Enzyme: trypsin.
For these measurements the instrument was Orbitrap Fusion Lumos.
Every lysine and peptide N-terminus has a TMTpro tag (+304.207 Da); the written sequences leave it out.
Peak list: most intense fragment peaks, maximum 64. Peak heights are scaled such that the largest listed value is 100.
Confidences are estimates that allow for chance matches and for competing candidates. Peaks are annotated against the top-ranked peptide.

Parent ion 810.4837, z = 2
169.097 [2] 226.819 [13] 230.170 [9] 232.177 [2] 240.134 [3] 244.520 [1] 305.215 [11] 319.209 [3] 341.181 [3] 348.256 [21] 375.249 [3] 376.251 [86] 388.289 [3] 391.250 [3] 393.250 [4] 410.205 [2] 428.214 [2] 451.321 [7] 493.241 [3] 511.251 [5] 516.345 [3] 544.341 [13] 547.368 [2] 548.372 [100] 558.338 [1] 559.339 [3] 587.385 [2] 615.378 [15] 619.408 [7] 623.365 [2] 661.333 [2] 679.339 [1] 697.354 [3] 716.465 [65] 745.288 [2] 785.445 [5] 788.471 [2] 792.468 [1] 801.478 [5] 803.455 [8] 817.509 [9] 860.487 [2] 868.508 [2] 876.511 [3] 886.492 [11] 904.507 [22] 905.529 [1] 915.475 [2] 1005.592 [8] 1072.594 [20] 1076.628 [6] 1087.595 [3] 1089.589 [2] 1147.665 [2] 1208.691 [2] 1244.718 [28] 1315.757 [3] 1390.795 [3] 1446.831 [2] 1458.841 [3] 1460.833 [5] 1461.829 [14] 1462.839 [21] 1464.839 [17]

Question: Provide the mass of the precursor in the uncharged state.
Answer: Neutral mass: 1618.953 Da; formula: (m/z − 1.00728) × 2.

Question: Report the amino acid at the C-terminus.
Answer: K, that is, lysine.

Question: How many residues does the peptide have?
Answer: Number of residues: 11.

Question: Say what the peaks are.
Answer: 451.32 -> y(1) +K, 548.37 -> y(2) +P, 619.41 -> y(3) +A, 716.47 -> y(4) +P, 817.51 -> y(5) +T, 1005.59 -> y(7) +TS, 1076.63 -> y(8) +A, 1147.67 -> y(9) +A, 1244.72 -> y(10) +P, 376.25 -> b(1) +A, 544.34 -> b(3) +PA, 615.38 -> b(4) +A, 803.46 -> b(6) +TS, 904.51 -> b(7) +T, 1072.59 -> b(9) +PA, 785.45 -> b(6)-H2O, 886.49 -> b(7)-H2O, 348.26 -> a(1), 516.35 -> a(3), 587.39 -> a(4), 876.51 -> a(7), 801.48 -> prec-H2O++, 169.10 -> int PA, 240.13 -> int PAA, 341.18 -> int PAAT, 428.21 -> int PAATS, 305.22 -> tag ion

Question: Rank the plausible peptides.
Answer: APAATSTPAPK
Estimated confidence: 99%
Other possibilities: none close